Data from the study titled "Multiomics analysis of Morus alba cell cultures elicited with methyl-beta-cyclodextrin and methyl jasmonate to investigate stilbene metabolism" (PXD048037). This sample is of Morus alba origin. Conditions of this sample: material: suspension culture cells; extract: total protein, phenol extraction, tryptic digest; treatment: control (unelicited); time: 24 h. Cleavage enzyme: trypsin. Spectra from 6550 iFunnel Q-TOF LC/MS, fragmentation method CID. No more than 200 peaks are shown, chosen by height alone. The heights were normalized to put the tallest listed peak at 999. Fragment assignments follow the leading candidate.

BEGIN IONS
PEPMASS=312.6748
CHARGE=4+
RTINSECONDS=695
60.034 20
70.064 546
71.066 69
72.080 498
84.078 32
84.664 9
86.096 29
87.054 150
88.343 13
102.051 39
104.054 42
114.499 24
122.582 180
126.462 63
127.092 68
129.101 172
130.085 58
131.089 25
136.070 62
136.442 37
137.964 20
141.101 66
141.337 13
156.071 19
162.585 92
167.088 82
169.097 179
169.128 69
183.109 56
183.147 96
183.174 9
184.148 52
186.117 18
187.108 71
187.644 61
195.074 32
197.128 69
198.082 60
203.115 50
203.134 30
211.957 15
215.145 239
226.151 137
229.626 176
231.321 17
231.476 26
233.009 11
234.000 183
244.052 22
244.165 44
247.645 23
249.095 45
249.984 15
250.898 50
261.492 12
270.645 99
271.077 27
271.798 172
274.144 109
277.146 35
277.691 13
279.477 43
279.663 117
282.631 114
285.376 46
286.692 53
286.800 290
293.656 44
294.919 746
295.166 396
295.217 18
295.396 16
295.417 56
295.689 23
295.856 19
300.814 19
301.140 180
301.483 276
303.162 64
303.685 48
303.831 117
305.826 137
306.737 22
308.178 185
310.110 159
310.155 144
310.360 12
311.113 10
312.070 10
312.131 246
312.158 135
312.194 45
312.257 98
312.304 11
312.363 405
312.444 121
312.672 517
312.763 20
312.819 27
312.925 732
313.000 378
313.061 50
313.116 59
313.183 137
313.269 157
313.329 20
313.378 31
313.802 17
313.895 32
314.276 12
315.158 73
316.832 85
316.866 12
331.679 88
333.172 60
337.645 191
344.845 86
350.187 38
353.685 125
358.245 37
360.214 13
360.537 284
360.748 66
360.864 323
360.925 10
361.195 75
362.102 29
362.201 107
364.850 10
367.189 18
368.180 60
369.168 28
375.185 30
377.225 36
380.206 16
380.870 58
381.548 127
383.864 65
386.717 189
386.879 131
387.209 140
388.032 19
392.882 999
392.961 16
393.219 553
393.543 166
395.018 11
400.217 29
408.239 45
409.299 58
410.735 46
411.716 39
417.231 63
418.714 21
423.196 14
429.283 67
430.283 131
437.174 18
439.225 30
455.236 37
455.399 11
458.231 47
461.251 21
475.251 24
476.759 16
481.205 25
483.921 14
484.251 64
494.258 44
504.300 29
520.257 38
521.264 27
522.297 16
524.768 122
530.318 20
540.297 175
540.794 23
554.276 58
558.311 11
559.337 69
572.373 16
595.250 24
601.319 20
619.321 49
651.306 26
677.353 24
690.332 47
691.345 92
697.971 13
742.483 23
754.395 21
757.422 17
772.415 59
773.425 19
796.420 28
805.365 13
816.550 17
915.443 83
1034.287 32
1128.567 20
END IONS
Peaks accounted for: 70.064 (imm. P), 71.066 (imm. P 13C), 72.080 (imm. V), 86.096 (imm. L/I), 129.101 (y1-H2O), 130.085 (y1-NH3), 141.101 (a2), 169.097 (b2), 215.145 (y4++), 229.626 (b5-H2O++), 244.165 (y2), 279.663 (y5++), 303.831 (y8+++), 312.672 (precursor++++), 312.925 (precursor++++ 13C), 360.537 (y10+++), 386.717 (y7++), 392.882 (y11+++), 393.219 (y11+++ 13C), 423.196 (int LGHD), 429.283 (y4), 455.236 (y8++), 481.205 (int HDVE), 494.258 (b10-NH3++), 540.297 (y10++), 619.321 (int PLGHDV), 754.395 (y7-H2O), 772.415 (y7), 773.425 (y7 13C)
Best candidate: APLGHDVEGKPK, probability 0.99
PTMs: none; Precursor error: +2.5 ppm; Intensity explained: 34%; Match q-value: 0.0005